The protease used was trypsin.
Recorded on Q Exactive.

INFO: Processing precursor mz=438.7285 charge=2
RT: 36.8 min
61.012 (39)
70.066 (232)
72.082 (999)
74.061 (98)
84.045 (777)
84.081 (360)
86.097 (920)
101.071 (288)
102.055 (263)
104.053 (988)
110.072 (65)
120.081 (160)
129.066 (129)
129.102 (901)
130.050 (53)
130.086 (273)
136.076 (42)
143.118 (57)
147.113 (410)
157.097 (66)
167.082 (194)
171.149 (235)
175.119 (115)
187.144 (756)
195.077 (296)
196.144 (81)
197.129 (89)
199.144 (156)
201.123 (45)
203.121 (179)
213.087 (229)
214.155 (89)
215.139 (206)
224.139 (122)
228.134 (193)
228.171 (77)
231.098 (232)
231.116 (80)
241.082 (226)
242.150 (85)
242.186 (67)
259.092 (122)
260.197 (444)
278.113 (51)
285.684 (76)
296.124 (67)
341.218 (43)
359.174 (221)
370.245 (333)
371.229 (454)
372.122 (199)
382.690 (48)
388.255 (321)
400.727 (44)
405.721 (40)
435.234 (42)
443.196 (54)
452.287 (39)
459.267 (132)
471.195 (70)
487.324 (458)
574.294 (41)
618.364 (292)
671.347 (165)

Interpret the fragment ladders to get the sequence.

The precursor ion at m/z 438.7285 carries charge 2+, so its neutral mass is 875.442 Da.

Reading the y ions from the C-terminus, with water plus a proton (19.018) as the start:
y1 147.113: +128.095 = K
y2 260.197: +113.084 = L/I
y3 388.255: +128.058 = Q
y4 487.324: +99.069 = V
y5 618.364: +131.040 = M
How far from the last y ion to MH+? 258.09 = perhaps E + E

Together the steps give [gap 258.09]MVQLK, with each open stretch written as its mass. Leu and Ile weigh the same, so both are written L.

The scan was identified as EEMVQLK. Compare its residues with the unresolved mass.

258.09 Da is EE, whose residues add up to 258.085.
Peptide mass: 875.442 Da (calculated).

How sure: secure
Labelled peaks: 72.082 [V immonium], 84.045 [E-18 immonium], 84.081 [K-17 immonium], 86.097 [L/I immonium], 101.071 [Q immonium], 102.055 [a1], 104.053 [M immonium], 129.102 [y1-18], 130.086 [y1-17], 147.113 [y1], 203.121 [int MV-28], 214.155 [int QL-28], 228.134 [int VQ], 231.098 [a2], 231.116 [int MV], 241.082 [b2-18], 242.150 [int QL], 242.186 [y2-18], 259.092 [b2], 260.197 [y2], 341.218 [int VQL], 359.174 [int MVQ], 370.245 [y3-18], 371.229 [y3-17], 372.122 [b3-18], 388.255 [y3], 471.195 [b4-18], 487.324 [y4], 618.364 [y5]